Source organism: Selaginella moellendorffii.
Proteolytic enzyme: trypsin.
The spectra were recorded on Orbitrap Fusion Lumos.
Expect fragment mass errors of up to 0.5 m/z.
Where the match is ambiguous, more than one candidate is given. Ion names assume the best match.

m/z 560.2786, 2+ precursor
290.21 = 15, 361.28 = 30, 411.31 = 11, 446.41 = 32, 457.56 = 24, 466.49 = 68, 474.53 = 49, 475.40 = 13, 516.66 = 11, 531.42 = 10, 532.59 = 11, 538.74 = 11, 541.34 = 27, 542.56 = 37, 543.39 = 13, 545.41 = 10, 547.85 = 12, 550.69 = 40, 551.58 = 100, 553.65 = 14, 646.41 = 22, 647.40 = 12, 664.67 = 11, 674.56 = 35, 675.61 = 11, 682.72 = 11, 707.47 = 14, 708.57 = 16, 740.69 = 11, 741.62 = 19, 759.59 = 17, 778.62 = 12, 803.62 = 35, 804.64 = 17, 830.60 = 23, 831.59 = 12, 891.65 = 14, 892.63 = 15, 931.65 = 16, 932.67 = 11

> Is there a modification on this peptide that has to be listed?
The answer is no.

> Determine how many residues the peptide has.
Number of residues: 10.

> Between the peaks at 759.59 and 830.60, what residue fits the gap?
The spacing comes out at 71.01. That corresponds to alanine (A), residue mass 71.04.

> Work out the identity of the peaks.
precursor-H2O++: 551.58
y8++: 466.49
y4: 474.53
y6: 674.56
y7: 803.62
b4: 446.41
y3: 361.28
b5-H2O: 541.34
b8: 830.60
b6: 646.41
b7-H2O: 741.62
y7 isotope: 804.64
b7: 759.59
y8: 931.65
y2: 290.21
y4 isotope: 475.40
b8 isotope: 831.59
b6 isotope: 647.40
y8 isotope: 932.67
y6 isotope: 675.61

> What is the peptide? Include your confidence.
#1 GMQELSLADR (99%)

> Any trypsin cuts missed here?
No.

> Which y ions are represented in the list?
y2, y3, y4, y6, y7 and y8.

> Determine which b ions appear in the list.
b4, b6, b7 and b8.

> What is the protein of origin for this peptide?
Aconitate hydratase (SELMODRAFT_133937, D8T7Z2), residues 296 to 305; it is shared, with other genes numbering 1.